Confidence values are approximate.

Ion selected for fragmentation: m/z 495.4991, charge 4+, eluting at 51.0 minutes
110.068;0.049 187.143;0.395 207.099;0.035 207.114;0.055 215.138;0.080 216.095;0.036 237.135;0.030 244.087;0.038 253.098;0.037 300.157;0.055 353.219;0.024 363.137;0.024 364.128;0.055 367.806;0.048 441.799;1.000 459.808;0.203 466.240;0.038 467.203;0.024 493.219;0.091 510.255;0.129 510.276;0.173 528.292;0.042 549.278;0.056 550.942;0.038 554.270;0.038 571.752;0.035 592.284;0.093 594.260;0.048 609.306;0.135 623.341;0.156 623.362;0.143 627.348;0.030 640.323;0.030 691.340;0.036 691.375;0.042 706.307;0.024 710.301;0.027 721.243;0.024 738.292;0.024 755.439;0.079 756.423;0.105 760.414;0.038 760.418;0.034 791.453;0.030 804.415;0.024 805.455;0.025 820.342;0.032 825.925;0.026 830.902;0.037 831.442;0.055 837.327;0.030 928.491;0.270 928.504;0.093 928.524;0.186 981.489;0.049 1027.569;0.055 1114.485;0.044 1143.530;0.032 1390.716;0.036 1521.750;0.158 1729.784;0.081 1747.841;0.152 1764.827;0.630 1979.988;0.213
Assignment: TLNENQDHVPAHLTSFR
ID confidence: 0.99
Molecular formula: C85H131N27O28
Calculated mass: 1977.9657 Da
Precursor error: +0.8 ppm
Matched intensity: 34%
Bond coverage: 10 of 16
Protein match: Retinaldehyde binding protein (D915_003598, A0A2H1CIA4)
Organism: Fasciola hepatica
Order not shown by the fragments: T1-L2, N5-Q6, D7-H8, T14-R17
Explained peaks: 110.068 (imm H) | 187.143 (a2) | 215.138 (b2) | 510.276 (y4) | 550.942 (y14^3+) | 623.341 (y5) | 640.323 (y11^2+) | 760.414 (y6) | 831.442 (y7) | 928.504 (y8) | 1027.569 (y9) | 1521.750 (y13) | 1747.841 (y15-NH3) | 1764.827 (y15)

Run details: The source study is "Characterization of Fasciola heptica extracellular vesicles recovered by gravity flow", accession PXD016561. The sample originates from Fasciola hepatica. Recorded for this sample: material: extracellular vesicles from excretory-secretory products; time: adult stage, 5 h culture; extract: gravity flow dialysis isolation. The enzyme used for digestion was trypsin.